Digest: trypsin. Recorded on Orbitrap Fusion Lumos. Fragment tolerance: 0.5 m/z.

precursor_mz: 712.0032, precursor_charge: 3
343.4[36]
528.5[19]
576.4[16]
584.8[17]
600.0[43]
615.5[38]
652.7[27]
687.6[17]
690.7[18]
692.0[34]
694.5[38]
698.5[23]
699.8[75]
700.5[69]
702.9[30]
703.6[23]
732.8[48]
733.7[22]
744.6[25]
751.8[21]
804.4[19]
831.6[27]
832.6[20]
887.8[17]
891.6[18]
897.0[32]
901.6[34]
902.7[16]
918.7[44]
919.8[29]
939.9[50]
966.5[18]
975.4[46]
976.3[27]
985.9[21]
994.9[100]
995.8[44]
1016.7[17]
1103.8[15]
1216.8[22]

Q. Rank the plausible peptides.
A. NAATEDLWDSLSSESGQPVK
Posterior probability: 99%

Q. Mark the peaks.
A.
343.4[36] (y3)
528.5[19] (y5)
576.4[16] (?)
584.8[17] (?)
600.0[43] (b11-H2O²⁺)
615.5[38] (y6)
652.7[27] (b12²⁺)
687.6[17] (?)
690.7[18] (?)
692.0[34] (?)
694.5[38] (?)
698.5[23] (b7-NH3)
699.8[75] (?)
700.5[69] (?)
702.9[30] (?)
703.6[23] (?)
732.8[48] (?)
733.7[22] (?)
744.6[25] (y7)
751.8[21] (b14-H2O²⁺)
804.4[19] (?)
831.6[27] (y8)
832.6[20] (?)
887.8[17] (b17-H2O²⁺)
891.6[18] (?)
897.0[32] (?)
901.6[34] (b8)
902.7[16] (b8 M+1)
918.7[44] (y9)
919.8[29] (y9 M+1)
939.9[50] (y17²⁺)
966.5[18] (?)
975.4[46] (y18²⁺)
976.3[27] (?)
985.9[21] (?)
994.9[100] (b19²⁺)
995.8[44] (?)
1016.7[17] (b9)
1103.8[15] (?)
1216.8[22] (b11)